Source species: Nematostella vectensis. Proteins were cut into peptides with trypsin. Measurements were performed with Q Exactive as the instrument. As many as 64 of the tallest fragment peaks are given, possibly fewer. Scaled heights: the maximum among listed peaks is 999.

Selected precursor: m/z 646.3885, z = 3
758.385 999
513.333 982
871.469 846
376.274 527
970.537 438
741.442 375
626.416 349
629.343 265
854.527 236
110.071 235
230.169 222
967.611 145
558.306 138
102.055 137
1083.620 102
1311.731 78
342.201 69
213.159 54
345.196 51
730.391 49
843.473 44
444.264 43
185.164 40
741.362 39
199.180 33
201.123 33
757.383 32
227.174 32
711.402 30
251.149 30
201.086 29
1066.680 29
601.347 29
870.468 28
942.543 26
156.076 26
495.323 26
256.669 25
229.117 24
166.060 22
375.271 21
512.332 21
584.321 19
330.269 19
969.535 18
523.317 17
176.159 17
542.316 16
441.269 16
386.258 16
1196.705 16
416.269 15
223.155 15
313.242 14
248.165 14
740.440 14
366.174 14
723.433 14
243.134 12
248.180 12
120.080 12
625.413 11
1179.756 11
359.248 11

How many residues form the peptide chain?
13 residues in total.

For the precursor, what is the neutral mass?
First m/z − 1.00728, then × 3: 1936.144 Da.

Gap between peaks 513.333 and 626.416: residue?
Gap: 113.083 | Match: leucine or isoleucine (L/I) | Residue mass: 113.084

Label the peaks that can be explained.
376.274: y(1) +K(+229.16); 513.333: y(2) +H; 626.416: y(3) +I; 741.442: y(4) +D; 854.527: y(5) +L; 967.611: y(6) +L; 1066.680: y(7) +V; 1179.756: y(8) +L; 345.196: b(1) +(+229.16)-D; 444.264: b(2) +V; 558.306: b(3) +N; 629.343: b(4) +A; 758.385: b(5) +E; 871.469: b(6) +L; 970.537: b(7) +V; 1083.620: b(8) +L; 1196.705: b(9) +L; 1311.731: b(10) +D; 359.248: y(1)-NH3; 495.323: y(2)-H2O; 723.433: y(4)-H2O; 741.362: b(5)-NH3; 416.269: a(2); 601.347: a(4); 730.391: a(5); 843.473: a(6); 942.543: a(7); 185.164: internal-LV-CO; 199.180: internal-LL-CO; 201.086: internal-AE; 201.123: internal-LD-CO; 213.159: internal-LV; 223.155: internal-IH-CO; 227.174: internal-LL; 229.117: internal-LD; 243.134: internal-EL; 251.149: internal-IH; 342.201: internal-ELV; 366.174: internal-DIH; 441.269: internal-VLLD; 102.055: E immonium; 110.071: H immonium; 230.169: intact tag

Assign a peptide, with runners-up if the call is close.
(+229.16)-DVNAELVLLDIHK(+229.16)
Est. probability: 99%